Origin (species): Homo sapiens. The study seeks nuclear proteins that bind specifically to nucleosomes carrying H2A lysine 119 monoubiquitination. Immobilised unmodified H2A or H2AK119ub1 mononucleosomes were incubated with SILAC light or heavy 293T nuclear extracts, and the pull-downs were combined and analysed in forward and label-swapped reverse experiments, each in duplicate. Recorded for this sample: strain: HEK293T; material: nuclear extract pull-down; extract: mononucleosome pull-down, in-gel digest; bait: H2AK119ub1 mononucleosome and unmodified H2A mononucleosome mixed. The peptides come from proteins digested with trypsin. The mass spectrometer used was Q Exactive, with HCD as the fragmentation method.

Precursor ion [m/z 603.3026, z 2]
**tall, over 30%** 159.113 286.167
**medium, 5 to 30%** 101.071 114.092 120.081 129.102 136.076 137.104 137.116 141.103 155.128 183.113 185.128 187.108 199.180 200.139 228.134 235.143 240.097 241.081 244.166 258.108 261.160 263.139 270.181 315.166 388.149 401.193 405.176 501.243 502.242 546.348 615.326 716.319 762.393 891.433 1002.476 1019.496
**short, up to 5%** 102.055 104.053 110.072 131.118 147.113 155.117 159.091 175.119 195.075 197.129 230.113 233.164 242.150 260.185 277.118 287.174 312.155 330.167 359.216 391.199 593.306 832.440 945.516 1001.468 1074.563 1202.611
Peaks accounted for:
m/z 155.13: y1 +K(+8)
m/z 286.17: y2 +M
m/z 401.19: y3 +D
m/z 502.24: y4 +T
m/z 615.33: y5 +L
m/z 762.39: y6 +F
m/z 891.43: y7 +E
m/z 1019.50: y8 +Q
m/z 187.11: b2 +SV
m/z 315.17: b3 +Q
m/z 137.12: y1-H2O
m/z 1002.48: y8-NH3
m/z 501.24: y8-H2O²⁺
m/z 159.11: a2
m/z 287.17: a3
m/z 200.14: internal VQ-CO
m/z 228.13: internal VQ
m/z 230.11: internal QE-CO
m/z 233.16: internal FL-CO
m/z 240.10: internal QE-H2O
m/z 258.11: internal QE
m/z 261.16: internal FL
m/z 277.12: internal EF
m/z 312.16: internal LTD-H2O
m/z 330.17: internal LTD
m/z 405.18: internal QEF
m/z 101.07: immonium Q
m/z 102.06: immonium E
m/z 104.05: immonium M
m/z 120.08: immonium F
Best match: SVQEFLTDMK(+8) (prob. 99%)
Chemical formula: C46[13C]6H84N10[15N]2O18S; Theoretical neutral mass: 1204.5889 Da; Bonds covered: 8 of 9; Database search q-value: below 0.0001; Protein: Tyrosine-protein kinase BAZ1B (BAZ1B, Q9UIG0); Location: 1400-1409